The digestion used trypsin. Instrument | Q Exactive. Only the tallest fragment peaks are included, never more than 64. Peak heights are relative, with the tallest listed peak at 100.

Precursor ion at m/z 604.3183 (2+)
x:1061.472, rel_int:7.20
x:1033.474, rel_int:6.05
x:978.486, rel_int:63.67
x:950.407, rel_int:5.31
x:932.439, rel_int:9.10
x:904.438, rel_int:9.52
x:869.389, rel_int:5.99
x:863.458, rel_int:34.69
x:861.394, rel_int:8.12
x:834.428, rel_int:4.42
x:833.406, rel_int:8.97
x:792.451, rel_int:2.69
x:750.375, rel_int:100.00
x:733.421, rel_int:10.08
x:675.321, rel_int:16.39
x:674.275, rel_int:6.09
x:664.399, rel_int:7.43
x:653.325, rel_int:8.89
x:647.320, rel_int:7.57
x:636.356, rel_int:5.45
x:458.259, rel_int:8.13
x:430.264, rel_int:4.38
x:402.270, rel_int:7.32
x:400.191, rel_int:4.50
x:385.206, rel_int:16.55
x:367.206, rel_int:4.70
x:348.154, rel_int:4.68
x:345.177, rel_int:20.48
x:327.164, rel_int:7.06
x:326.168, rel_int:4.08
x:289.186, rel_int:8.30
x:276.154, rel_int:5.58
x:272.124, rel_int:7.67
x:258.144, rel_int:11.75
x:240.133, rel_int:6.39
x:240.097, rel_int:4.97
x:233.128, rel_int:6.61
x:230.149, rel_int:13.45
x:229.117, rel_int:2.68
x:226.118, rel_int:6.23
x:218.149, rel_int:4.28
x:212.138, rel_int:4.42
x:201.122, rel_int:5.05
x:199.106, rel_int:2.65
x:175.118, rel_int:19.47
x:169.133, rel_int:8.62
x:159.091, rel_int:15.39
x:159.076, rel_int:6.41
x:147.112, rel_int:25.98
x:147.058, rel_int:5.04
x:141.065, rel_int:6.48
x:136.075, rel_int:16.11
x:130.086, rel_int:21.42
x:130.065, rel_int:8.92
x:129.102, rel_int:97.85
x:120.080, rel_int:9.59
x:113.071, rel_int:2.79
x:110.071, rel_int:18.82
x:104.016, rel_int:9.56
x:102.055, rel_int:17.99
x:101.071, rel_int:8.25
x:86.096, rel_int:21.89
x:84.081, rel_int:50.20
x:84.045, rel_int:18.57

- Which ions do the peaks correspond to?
  750.375 [y6]; 978.486 [y8]; 84.081 [imm(K-NH3)]; 863.458 [y7]; 86.096 [imm(L/I)]; 345.177 [b3]; 175.118 [y1]; 84.045 [imm(E-H2O)]; 102.055 [imm(E)]; 136.075 [imm(Y)]; 230.149 [b2]; 653.325 [y5]; 458.259 [b4]; 327.164 [y5^2+]; 348.154 [int. PYS]; 212.138 [b2-H2O]; 430.264 [a4]; 326.168 [int. DLP]

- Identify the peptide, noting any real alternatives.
  TKDLPYSVER (99%)
Apparently also in the isolation window: QRDQFWAEK (2+, m/z 604.29): 147.112 [y1]; 276.154 [y2]; 400.191 [b3]; 675.321 [b5]; 861.394 [b6]; 932.439 [b7]; 1061.472 [b8]